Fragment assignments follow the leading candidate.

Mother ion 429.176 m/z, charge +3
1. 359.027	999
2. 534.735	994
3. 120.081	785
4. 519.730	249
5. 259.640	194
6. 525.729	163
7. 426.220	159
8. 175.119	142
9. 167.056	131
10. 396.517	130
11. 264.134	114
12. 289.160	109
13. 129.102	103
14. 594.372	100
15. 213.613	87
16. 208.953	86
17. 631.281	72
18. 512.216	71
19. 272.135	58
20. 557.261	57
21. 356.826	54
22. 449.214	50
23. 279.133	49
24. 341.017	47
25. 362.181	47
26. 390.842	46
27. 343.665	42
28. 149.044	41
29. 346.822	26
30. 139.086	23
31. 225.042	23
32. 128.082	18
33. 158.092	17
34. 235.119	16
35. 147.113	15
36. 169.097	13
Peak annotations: {"175.119": "y1", "289.160": "y2", "426.220": "y3", "213.613": "y3(2+)", "557.261": "y4", "279.133": "y4(2+)", "158.092": "y1-NH3", "272.135": "y2-NH3", "631.281": "b5-H3PO4", "396.517": "parent-H3PO4(3+)", "120.081": "imm. F"}
Likeliest peptide: FS(+79.97)REEMHNR
Certainty: 99%
Could also be: -
Elemental formula: C49H77N18O19PS
Share of listed intensity explained: 31%
Bond coverage: 4 of 8
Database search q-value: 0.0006
From protein: Raftlin (RFTN1, Q14699)
Residues: 449-457
Protein's organism: Homo sapiens
Order not shown by the fragments: F1-E5

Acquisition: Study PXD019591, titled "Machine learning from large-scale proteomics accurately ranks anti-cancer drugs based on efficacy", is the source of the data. This sample is of Homo sapiens origin. The sample: material: cancer cell line. Protein digestion was performed with trypsin. The mass spectrometer was Q Exactive Plus.